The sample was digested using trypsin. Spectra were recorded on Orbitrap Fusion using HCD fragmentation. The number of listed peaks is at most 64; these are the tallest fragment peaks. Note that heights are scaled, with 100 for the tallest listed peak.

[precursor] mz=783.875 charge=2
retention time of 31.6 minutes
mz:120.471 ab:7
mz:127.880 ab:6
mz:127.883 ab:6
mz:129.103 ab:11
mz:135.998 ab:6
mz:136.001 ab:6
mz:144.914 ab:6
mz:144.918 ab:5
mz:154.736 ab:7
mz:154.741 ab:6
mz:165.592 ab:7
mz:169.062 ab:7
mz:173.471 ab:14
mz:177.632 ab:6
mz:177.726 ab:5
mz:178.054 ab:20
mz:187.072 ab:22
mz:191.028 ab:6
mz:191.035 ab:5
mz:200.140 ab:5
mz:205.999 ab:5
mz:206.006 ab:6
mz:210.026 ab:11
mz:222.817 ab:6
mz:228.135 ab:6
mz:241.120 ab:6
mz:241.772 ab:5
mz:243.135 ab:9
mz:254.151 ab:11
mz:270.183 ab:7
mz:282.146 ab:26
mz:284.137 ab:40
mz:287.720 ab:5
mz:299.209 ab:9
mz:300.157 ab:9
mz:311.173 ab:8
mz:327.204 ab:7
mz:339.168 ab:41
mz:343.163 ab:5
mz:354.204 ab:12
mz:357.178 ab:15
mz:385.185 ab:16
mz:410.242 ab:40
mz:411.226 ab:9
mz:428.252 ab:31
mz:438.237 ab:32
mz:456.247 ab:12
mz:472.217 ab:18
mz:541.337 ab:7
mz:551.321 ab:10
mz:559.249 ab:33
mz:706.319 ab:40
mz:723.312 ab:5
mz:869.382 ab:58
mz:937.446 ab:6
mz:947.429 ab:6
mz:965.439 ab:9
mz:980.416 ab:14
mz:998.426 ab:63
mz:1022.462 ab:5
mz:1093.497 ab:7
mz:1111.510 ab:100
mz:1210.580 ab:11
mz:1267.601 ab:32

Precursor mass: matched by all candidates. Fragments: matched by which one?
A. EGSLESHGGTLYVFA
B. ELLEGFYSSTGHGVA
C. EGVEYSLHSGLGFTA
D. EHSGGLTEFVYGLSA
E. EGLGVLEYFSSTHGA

E = EGLGVLEYFSSTHGA.

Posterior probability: 0.99
What each peak is: 284.137 [y3], 385.185 [y4], 472.217 [y5], 559.249 [y6], 706.319 [y7], 869.382 [y8], 998.426 [y9], 1111.510 [y10], 1210.580 [y11], 1267.601 [y12], 187.072 [b2], 300.157 [b3], 357.178 [b4], 456.247 [b5], 980.416 [y9-H2O], 1093.497 [y10-H2O], 169.062 [b2-H2O], 282.146 [b3-H2O], 339.168 [b4-H2O], 438.237 [b5-H2O], 551.321 [b6-H2O], 428.252 [a5], 228.135 [int(GLG)], 243.135 [int(LE)], 270.183 [int(LGV)], 327.204 [int(GLGV)]